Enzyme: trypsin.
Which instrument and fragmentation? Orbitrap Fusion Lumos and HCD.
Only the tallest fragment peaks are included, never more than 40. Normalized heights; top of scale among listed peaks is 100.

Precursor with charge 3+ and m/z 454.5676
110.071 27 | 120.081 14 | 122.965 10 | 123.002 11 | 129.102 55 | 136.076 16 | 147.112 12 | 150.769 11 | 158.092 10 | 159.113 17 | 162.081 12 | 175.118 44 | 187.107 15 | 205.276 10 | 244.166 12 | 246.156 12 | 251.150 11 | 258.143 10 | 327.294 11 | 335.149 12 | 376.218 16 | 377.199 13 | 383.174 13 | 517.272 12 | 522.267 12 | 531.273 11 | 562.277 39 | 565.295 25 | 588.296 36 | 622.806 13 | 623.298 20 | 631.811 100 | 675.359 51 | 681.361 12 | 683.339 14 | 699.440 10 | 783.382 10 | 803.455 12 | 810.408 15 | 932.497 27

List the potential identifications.
VSNEEKLNLC(cam)R
Estimated confidence: confident, 99%

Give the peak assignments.
158.092 (y1-NH3) | 159.113 (a2) | 175.118 (y1) | 187.107 (b2) | 258.143 (internal-EK) | 335.149 (y2) | 522.267 (y8-H2O++) | 531.273 (y8++) | 562.277 (y4) | 588.296 (y9++) | 622.806 (y10-H2O++) | 623.298 (y10-NH3++) | 631.811 (y10++) | 675.359 (y5) | 783.382 (b7-NH3) | 803.455 (y6) | 932.497 (y7)

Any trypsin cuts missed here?
Yes, 1; the enzyme did not cut after K6.

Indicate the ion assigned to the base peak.
m/z 631.811 corresponds to y10++, i.e. the last 10 residues (SNEEKLNLCR), charge 2+.